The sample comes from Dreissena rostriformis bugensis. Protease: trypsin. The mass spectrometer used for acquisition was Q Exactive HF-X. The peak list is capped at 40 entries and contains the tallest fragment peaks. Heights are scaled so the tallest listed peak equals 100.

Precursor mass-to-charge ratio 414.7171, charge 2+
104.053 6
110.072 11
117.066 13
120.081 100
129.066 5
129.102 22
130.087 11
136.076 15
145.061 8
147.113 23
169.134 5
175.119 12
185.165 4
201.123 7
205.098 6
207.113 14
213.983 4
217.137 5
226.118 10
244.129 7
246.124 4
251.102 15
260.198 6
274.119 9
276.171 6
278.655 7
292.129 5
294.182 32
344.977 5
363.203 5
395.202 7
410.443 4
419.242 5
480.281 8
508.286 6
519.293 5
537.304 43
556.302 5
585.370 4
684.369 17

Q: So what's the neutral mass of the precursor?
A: 827.420 Da; that is (m/z − 1.00728) times 2.

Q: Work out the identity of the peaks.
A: imm. F 120.081, y5 537.304, y2 294.182, y1 147.113, y1-H2O 129.102, y6 684.369, a2 117.066, y1-NH3 130.087, int GSV-H2O 226.118, b3-H2O 274.119, y4 480.281, b2 145.061, int GSV 244.129, int FG 205.098, y2-H2O 276.171, b3 292.129, y5-H2O 519.293

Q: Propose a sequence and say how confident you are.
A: GSFGSVFK 0.99

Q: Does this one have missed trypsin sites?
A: Missed cleavages: none.

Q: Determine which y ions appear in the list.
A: y1, y2, y4, y5 and y6.